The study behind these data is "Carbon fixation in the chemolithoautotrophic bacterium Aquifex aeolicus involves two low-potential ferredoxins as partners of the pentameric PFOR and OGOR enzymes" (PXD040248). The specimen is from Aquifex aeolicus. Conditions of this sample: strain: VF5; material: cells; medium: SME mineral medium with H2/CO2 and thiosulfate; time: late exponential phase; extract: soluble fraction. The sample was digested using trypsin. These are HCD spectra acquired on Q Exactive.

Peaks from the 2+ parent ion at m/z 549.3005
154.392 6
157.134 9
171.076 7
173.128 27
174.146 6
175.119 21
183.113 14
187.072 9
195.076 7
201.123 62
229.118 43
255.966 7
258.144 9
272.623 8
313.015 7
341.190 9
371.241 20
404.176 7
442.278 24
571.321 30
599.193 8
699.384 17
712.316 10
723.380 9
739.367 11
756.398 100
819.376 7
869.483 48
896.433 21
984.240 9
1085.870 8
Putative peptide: EVIGQEAPVR
P(correct): 99%
Could also be: n/a
Intensity explained: 66%
Backbone bonds with an ion: 7 of 9
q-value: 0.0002
Order not fixed by the main ion series: E1-V2, P8-V9
Ion assignments: 175.119 is y1 | 201.123 is a2 | 229.118 is b2 | 341.190 is y6-H2O^2 | 371.241 is y3 | 442.278 is y4 | 571.321 is y5 | 699.384 is y6 | 739.367 is y7-NH3 | 756.398 is y7 | 869.483 is y8